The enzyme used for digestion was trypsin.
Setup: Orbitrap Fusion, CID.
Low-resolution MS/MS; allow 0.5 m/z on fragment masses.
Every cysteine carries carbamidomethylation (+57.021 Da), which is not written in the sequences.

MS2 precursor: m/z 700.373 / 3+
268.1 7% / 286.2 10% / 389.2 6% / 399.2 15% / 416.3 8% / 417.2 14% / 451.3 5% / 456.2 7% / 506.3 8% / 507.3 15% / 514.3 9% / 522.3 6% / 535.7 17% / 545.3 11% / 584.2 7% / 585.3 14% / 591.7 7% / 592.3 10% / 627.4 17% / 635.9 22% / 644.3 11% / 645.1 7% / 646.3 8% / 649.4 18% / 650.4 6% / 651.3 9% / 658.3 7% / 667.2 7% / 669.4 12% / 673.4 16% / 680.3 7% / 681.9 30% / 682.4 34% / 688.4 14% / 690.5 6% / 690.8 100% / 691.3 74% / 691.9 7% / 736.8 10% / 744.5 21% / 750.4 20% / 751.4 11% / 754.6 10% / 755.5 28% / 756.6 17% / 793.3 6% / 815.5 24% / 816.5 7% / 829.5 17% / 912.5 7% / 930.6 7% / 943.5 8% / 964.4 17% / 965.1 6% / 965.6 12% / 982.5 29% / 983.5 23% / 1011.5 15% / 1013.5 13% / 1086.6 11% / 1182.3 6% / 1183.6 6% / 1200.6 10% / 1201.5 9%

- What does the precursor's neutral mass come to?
  It is 2098.097 Da, since (m/z − 1.00728) × 3 gives that value.

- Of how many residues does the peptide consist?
  Its length is 20 residues.

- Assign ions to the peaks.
  416.3,y3 +QLR
545.3,y4 +E
673.4,y5 +Q
744.5,y6 +A
815.5,y7 +A
1013.5,y9 +PT
507.3,y9^2+
535.7,y10^2+ +G
585.3,y11^2+ +V
635.9,y12^2+ +T
736.8,y14^2+ +AM
793.3,y15^2+ +I
965.1,y18^2+ +TEI
514.3,b5
627.4,b6 +I
829.5,b8 +AM
930.6,b9 +T
1086.6,b11 +VG
1183.6,b12 +P
592.3,b12^2+
399.2,y3-NH3
680.3,b7-H2O
912.5,b9-H2O
1011.5,b10-H2O
506.3,b10-H2O^2+
669.4,b14-H2O^2+
816.5,y7 13C

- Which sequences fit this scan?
  VATEIIAMTVGPTAAQEQLR (confident, 99%)

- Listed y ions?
  y3, y4, y5, y6, y7, y9, y10, y11, y12, y14, y15 and y18.